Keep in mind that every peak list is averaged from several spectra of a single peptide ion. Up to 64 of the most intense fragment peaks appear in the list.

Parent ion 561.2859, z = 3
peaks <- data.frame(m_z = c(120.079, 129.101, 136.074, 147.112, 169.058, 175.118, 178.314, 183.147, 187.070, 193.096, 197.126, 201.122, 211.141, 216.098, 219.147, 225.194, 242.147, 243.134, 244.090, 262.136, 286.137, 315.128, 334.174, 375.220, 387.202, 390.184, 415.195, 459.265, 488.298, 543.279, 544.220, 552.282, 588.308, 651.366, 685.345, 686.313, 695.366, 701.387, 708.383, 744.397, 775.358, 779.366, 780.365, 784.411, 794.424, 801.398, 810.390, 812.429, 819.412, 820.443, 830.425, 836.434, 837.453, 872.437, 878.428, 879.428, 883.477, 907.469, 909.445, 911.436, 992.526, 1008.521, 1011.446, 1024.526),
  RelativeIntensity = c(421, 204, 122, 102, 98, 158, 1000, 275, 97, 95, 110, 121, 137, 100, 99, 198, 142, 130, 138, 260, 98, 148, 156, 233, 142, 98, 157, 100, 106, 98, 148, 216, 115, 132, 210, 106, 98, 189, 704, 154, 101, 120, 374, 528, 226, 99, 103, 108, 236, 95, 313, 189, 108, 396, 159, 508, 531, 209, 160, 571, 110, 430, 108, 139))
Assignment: EGVFVN[+0.9840]GAAQGYLIDK
Assignment confidence: secure
Close rivals: nothing close
PTMs: deamidation on N6
Molecular formula: C76H116N18O25
Calculated mass: 1680.8359 Da
Protein match: Glycine betaine/proline betaine-binding periplasmic protein (proX, P0AFM2)
Position in protein: 106-121
Organism: Escherichia coli
Annotation:
* 120.08 = F immonium
* 129.10 = y1-18
* 136.07 = Y immonium
* 147.11 = y1
* 169.06 = b2-18
* 187.07 = b2
* 244.09 = internal-N[+0.9840]GA
* 262.14 = y2
* 286.14 = b3
* 315.13 = internal-N[+0.9840]GAA
* 334.17 = internal-GYL
* 375.22 = y3
* 415.20 = b4-18
* 488.30 = y4
* 651.37 = y5
* 686.31 = b7-18
* 708.38 = y6
* 775.36 = b8
* 819.41 = y7-17
* 836.43 = y7
* 907.47 = y8

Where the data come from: Taxonomy: Escherichia coli. Peptides were fragmented with HCD.